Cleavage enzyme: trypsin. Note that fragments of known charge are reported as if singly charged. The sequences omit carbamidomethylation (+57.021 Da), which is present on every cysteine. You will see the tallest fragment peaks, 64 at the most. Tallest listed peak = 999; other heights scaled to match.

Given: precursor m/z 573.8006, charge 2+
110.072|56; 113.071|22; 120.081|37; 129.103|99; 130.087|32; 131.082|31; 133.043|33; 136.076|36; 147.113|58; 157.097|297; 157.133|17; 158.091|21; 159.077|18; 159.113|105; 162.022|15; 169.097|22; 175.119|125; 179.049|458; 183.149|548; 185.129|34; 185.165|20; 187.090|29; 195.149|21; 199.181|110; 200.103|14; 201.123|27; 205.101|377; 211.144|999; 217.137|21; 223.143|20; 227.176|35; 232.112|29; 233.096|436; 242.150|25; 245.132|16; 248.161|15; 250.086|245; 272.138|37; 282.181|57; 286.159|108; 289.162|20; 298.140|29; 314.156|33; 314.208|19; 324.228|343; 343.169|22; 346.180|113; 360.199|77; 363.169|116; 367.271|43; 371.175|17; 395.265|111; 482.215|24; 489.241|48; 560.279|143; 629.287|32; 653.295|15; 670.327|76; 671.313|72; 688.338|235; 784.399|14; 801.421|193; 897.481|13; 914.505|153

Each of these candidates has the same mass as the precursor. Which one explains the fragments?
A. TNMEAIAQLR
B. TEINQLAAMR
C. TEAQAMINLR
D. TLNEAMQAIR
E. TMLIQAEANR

The answer is E. The b and y ions that match come to 1 for A, 1 for B, 1 for C, 1 for D and 10 for E.

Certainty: 99%
Peaks accounted for:
158.091 y1-NH3
175.119 y1
205.101 a2
233.096 b2
272.138 y2-NH3
289.162 y2
343.169 y3-NH3
346.180 b3
360.199 y3
489.241 y4
560.279 y5
670.327 y6-H2O
671.313 y6-NH3
688.338 y6
784.399 y7-NH3
801.421 y7
897.481 y8-NH3
914.505 y8